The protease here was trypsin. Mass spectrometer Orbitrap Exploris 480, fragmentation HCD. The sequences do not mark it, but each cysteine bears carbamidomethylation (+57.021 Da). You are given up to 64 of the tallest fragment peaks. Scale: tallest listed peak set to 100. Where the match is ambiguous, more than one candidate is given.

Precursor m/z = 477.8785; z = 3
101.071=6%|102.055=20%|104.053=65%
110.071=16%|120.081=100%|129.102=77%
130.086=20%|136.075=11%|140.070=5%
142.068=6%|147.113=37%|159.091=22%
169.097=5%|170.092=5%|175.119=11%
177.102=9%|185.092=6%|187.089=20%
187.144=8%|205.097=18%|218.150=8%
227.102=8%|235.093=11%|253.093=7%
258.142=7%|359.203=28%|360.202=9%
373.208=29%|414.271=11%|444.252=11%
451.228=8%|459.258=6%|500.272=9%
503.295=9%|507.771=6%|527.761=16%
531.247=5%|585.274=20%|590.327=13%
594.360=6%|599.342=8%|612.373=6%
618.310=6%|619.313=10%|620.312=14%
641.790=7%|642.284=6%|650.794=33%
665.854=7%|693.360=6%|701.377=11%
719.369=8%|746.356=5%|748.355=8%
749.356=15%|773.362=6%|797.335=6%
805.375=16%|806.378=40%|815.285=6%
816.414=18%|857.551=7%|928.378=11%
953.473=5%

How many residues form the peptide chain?
It contains 12 residues.

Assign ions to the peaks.
y_1 = 147.113, y_3 = 373.208, y_6 = 701.377, y_7 = 816.414, y_8 = 953.473, y_9^2 = 527.761, y_10^2 = 585.274, y_11^2 = 650.794, y_1-H2O = 129.102, y_1-NH3 = 130.086, y_2-H2O = 258.142, y_11-H2O^2 = 641.790, y_11-NH3^2 = 642.284, a_2 = 235.093, E immonium = 102.055, M immonium = 104.053, H immonium = 110.071

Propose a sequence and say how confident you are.
MMDTHDTNLPEK 99%